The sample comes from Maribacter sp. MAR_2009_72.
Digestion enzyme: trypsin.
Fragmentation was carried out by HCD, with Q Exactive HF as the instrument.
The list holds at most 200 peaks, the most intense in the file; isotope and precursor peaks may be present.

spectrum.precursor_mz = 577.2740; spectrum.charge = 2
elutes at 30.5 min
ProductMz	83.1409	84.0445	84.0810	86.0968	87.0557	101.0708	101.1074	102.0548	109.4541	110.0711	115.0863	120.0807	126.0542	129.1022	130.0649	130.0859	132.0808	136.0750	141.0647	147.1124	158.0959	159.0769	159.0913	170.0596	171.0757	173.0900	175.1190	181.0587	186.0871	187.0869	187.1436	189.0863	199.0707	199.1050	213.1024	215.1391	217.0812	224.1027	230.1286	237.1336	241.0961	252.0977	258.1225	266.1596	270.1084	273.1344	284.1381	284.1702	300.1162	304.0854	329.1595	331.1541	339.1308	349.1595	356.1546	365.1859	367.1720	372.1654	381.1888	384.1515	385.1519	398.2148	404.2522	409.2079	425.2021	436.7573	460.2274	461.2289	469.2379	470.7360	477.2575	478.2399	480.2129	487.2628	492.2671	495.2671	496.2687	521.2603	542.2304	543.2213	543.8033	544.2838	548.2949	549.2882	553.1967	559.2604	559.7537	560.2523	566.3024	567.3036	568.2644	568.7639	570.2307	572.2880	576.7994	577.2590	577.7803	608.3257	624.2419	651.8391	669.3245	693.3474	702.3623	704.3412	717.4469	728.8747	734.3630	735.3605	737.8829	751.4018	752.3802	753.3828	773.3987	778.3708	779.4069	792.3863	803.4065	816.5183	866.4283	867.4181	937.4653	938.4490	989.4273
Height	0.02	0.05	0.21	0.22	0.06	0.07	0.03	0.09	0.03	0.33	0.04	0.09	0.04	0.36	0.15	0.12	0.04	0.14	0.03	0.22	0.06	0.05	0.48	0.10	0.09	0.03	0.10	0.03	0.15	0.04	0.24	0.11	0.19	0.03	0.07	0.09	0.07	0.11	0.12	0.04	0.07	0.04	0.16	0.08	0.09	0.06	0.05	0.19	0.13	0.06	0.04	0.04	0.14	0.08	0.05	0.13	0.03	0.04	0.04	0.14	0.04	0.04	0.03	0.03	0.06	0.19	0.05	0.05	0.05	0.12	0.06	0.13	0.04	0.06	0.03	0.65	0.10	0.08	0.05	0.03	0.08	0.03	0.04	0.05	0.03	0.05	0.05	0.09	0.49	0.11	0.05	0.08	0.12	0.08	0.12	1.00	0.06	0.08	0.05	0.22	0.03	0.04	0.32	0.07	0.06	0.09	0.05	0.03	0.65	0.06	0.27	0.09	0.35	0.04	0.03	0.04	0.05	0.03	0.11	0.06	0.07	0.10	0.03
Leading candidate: ESANWAPNHK 99%
Modified residues: none | Elemental formula: C50H72N16O16 | Monoisotopic mass: 1152.5312 Da | Explained intensity: 41% | Backbone bonds with an ion: 8 of 9 | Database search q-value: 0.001 | Specificity: one end was not made by the enzyme | Residues whose order the peaks leave open: E1-S2
Assignments: 147.1124: y1 +K; 284.1702: y2 +H; 398.2148: y3 +N; 495.2671: y4 +P; 566.3024: y5 +A; 752.3802: y6 +W; 866.4283: y7 +N; 937.4653: y8 +A; 469.2379: y8++; 217.0812: b2 +ES; 129.1022: y1-H2O; 130.0859: y1-NH3; 266.1596: y2-H2O; 381.1888: y3-NH3; 477.2575: y4-H2O; 478.2399: y4-NH3; 425.2021: y7-NH3++; 199.0707: b2-H2O; 270.1084: b3-H2O; 384.1515: b4-H2O; 570.2307: b5-H2O; 989.4273: b9-H2O; 102.0548: a1; 189.0863: a2; 568.2644: p-H2O++; 568.7639: p-NH3++; 349.1595: int PNH; 372.1654: int ANW; 84.0445: Imm-E-H2O; 84.0810: Imm-K-NH3; 87.0557: Imm-N; 101.1074: Imm-K; 110.0711: Imm-H; 159.0913: Imm-W; 385.1519: b4-H2O isotope; 496.2687: y4 isotope; 567.3036: y5 isotope; 753.3828: y6 isotope